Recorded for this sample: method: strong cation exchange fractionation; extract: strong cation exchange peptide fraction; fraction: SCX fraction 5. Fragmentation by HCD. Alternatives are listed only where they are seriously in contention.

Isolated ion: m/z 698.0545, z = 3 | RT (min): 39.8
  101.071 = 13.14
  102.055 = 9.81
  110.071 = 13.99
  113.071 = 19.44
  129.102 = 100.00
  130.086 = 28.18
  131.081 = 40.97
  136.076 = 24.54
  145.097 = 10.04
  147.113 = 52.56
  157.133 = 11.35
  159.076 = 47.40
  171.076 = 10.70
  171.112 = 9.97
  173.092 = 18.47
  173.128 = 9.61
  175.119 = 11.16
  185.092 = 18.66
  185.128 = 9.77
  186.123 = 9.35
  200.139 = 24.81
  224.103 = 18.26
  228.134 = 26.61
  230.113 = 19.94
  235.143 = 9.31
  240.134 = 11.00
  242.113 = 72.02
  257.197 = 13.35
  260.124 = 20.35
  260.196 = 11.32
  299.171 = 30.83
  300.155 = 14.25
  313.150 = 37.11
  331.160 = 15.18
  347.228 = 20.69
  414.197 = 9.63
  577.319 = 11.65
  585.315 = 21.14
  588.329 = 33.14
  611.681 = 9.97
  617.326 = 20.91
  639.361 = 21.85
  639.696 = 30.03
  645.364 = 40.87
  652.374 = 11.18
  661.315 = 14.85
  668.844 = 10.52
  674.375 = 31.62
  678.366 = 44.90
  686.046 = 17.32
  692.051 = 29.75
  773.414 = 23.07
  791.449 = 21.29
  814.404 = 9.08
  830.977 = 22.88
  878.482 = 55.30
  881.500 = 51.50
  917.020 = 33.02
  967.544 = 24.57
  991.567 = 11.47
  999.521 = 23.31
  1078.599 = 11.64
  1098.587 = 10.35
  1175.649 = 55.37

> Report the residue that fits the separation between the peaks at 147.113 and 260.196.
Gap: 113.083 | Match: leucine or isoleucine (L/I) | Residue mass: 113.084

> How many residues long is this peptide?
Residue count: 20.

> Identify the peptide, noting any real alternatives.
1. ASTATTQKKPSISITTESLK [0.99]

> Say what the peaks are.
101.071 is Imm-Q, 102.055 is Imm-E, 129.102 is y1-H2O, 130.086 is y1-NH3, 131.081 is a2, 145.097 is int TA-CO, 147.113 is y1, 159.076 is b2, 173.092 is int TA, 185.092 is int PS, 230.113 is int TQ, 242.113 is b3-H2O, 257.197 is int KK, 260.124 is b3, 260.196 is y2, 313.150 is b4-H2O, 331.160 is b4, 347.228 is y3, 414.197 is b5-H2O, 577.319 is y5, 588.329 is y11 2+, 611.681 is y17 3+, 645.364 is y18 3+, 652.374 is y12 2+, 661.315 is b7, 674.375 is y19 3+, 678.366 is y6, 692.051 is parent-H2O 3+, 791.449 is y7, 830.977 is y15 2+, 878.482 is y8, 881.500 is y16 2+, 917.020 is y17 2+, 967.544 is y18 2+, 991.567 is y9, 1078.599 is y10, 1175.649 is y11